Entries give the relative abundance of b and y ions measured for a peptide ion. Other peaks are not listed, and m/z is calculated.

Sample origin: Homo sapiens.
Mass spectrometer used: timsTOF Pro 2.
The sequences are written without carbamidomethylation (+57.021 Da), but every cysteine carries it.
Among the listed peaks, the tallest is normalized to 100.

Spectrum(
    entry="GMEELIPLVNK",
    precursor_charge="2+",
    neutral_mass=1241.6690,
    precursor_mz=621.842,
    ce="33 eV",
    mzs=[261.16, 360.22, 447.15, 473.31, 560.24, 570.36, 673.32, 683.45, 796.53, 925.57, 1054.61],
    intensities=[19.8, 20.7, 10.5, 19.2, 22.6, 100.0, 18.0, 24.5, 3.4, 20.4, 7.7],
    label=["y2", "y3", "b4", "y4", "b5", "y5", "b6", "y6", "y7", "y8", "y9"]
)

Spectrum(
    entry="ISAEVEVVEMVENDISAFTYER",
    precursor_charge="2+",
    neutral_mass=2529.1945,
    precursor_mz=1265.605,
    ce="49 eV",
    mzs=[568.27, 827.45, 1215.56, 1429.69, 1443.68],
    intensities=[42.3, 38.5, 84.6, 42.3, 100.0],
    label=["y4", "b8", "y10", "b13", "y12"]
)

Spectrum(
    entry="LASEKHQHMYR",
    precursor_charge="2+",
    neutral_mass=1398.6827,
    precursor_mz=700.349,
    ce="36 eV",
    mzs=[401.20, 469.22, 606.28, 734.34, 871.40, 1215.57, 1286.61],
    intensities=[20.0, 22.0, 26.0, 100.0, 44.0, 78.0, 20.0],
    label=["b4", "y3", "y4", "y5", "y6", "y9", "y10"]
)

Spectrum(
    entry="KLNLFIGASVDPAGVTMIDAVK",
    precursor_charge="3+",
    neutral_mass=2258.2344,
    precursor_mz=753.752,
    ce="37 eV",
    mzs=[356.23, 432.25, 551.30, 608.82, 616.38, 676.37, 692.39, 729.47, 777.42, 786.49, 857.52, 876.49, 933.51, 944.56, 1101.60, 1158.65, 1216.62],
    intensities=[62.3, 17.4, 84.1, 82.6, 82.6, 17.4, 15.9, 92.8, 53.6, 68.1, 15.9, 82.6, 94.2, 59.4, 100.0, 100.0, 91.3],
    label=["b3", "y4", "y11^2", "y12^2", "b5", "y6", "b14^2", "b6", "y7", "b7", "b8", "y8", "y9", "b9", "y11", "b11", "y12"]
)

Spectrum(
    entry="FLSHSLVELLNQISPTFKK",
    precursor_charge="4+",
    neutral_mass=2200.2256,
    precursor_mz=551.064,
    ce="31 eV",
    mzs=[422.28, 572.28, 620.38, 685.37, 707.41, 709.41, 913.48, 1026.56, 1062.59, 1175.68],
    intensities=[84.6, 59.6, 23.1, 84.6, 42.3, 42.3, 21.2, 53.9, 100.0, 23.1],
    label=["y3", "b5", "y5", "b6", "y6", "y12^2", "b8", "b9", "y9", "y10"]
)

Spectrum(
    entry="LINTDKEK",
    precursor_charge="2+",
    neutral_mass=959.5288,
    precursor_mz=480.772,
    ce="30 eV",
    mzs=[404.25, 519.28, 620.33, 734.37, 847.45],
    intensities=[48.3, 50.0, 100.0, 23.3, 36.7],
    label=["y3", "y4", "y5", "y6", "y7"]
)

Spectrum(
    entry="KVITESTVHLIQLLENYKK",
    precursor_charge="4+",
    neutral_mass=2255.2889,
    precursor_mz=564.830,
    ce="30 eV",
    mzs=[275.21, 341.25, 438.27, 442.30, 454.27, 498.28, 518.30, 552.31, 554.82, 571.34, 611.36, 675.39, 681.36, 731.94, 759.42, 794.44, 858.49, 907.52, 908.00, 958.53, 995.55, 1035.58, 1064.60, 1108.64, 1148.67, 1221.72, 1261.75],
    intensities=[31.9, 60.9, 30.4, 17.4, 34.8, 100.0, 53.6, 30.4, 62.3, 22.5, 19.6, 19.6, 73.2, 21.7, 8.0, 16.7, 44.2, 8.0, 29.7, 51.5, 34.1, 21.7, 50.0, 8.0, 44.2, 29.0, 8.7],
    label=["y2", "b3", "y3", "b4", "y7^2", "b9^2", "y8^2", "y4", "b10^2", "b5", "b11^2", "b12^2", "y5", "b13^2", "b7", "y6", "b8", "y7", "y15^2", "y16^2", "b9", "y8", "y18^2", "b10", "y9", "b11", "y10"]
)

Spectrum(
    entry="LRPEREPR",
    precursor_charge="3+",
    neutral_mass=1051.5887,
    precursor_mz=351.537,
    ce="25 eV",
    mzs=[270.19, 272.17, 279.16, 326.70, 343.68, 367.25, 392.21, 401.21, 470.26, 496.29, 557.32, 686.36, 783.41],
    intensities=[94.5, 100.0, 48.5, 42.3, 38.0, 20.3, 76.7, 15.3, 33.7, 55.2, 23.9, 42.9, 6.1],
    label=["b2", "y2", "y4^2", "b5^2", "y5^2", "b3", "y6^2", "y3", "y7^2", "b4", "y4", "y5", "y6"]
)

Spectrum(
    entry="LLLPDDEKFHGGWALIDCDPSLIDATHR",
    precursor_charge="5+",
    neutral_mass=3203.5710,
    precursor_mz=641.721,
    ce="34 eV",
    mzs=[312.18, 456.75, 484.26, 505.27, 599.29, 712.37, 825.46, 912.49, 1009.54, 1124.57],
    intensities=[80.6, 47.8, 16.4, 100.0, 34.3, 31.3, 14.9, 14.9, 77.6, 16.4],
    label=["y2", "y8^2", "y4", "y9^2", "y5", "y6", "y7", "y8", "y9", "y10"]
)

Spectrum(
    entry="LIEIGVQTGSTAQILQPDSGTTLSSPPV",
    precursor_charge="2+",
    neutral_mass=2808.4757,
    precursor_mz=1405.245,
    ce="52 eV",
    mzs=[312.19, 399.22, 599.34, 700.39, 1157.57, 1170.64, 1285.63, 1411.78, 1524.86, 1652.92],
    intensities=[100.0, 43.4, 20.8, 41.5, 20.8, 37.7, 49.0, 47.2, 41.5, 75.5],
    label=["y3", "y4", "y6", "y7", "y12", "b12", "y13", "b14", "b15", "b16"]
)